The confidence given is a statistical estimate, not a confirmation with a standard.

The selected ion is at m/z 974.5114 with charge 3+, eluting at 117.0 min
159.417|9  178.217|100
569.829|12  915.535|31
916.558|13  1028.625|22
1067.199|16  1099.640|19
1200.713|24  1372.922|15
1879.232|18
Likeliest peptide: AVSGASAGDYSDAIETLLTAIAVIK[+114.0429]QSR [60%]
Precursor neutral mass: 2920.512 Da
Interpreted peaks: 915.535: y7 | 1028.625: y8 | 1099.640: y9 | 1200.713: y10

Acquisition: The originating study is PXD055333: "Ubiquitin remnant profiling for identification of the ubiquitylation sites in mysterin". The sample derives from Homo sapiens. Sample conditions: strain: HEK293T; material: cells; genotype: mysterin RING finger and RZ finger mutant (H4014N/H4509A) overexpression; extract: K-ε-GG ubiquitin remnant peptide enrichment. Proteins were subjected to digestion with trypsin. Setup: Orbitrap Fusion Lumos, HCD.